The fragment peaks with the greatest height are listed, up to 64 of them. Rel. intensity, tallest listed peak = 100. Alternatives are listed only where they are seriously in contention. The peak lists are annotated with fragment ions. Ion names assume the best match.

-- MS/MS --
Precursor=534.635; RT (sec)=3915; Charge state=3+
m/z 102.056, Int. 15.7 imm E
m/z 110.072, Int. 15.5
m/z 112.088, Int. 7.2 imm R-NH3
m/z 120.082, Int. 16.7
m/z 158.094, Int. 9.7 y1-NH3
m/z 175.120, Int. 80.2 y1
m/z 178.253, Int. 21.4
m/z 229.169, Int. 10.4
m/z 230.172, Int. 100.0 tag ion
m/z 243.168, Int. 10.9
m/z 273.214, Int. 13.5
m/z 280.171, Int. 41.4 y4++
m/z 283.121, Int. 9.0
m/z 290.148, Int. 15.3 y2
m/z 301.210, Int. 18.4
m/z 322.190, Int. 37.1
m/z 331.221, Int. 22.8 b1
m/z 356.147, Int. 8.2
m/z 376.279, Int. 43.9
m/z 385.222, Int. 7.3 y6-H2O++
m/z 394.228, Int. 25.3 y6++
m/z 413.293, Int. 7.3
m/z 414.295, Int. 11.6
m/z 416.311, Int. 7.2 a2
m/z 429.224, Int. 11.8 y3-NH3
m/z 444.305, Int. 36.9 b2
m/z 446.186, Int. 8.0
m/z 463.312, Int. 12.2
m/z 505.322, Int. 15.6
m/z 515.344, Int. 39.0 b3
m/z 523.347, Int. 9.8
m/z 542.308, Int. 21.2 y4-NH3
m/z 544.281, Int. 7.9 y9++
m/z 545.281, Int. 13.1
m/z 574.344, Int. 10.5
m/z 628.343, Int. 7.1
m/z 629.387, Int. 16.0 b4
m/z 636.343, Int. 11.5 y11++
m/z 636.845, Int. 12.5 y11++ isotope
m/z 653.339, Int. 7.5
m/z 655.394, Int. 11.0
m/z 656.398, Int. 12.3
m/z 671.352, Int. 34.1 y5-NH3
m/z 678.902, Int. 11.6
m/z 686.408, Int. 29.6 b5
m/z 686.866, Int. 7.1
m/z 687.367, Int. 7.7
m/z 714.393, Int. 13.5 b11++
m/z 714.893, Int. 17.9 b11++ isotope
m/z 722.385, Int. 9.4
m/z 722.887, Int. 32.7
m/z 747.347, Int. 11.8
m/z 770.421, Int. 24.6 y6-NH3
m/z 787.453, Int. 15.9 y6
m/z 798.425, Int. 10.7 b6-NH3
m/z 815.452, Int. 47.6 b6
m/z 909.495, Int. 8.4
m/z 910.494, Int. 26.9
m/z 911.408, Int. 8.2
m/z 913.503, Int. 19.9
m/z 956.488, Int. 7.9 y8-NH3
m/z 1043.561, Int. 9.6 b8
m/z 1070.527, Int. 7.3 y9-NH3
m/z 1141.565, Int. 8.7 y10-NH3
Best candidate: [TMT6plex]-TLANGEVELRDR
ID confidence: confident, 99%
Modified residues: a TMT 6/10/11-plex tag on the N-terminus
Share of listed intensity explained: 60%
Bond coverage: 9 of 11
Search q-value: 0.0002
From protein: Proline--tRNA ligase (proS, B8FR28)
Protein positions: 536-547
Organism: Desulfitobacterium hafniense

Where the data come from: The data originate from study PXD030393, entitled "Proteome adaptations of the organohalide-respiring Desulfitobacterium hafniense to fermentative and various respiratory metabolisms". The sample was obtained from Desulfitobacterium hafniense DCB-2. Digestion: trypsin. MS2 spectra: HCD, acquired on Orbitrap Fusion Lumos.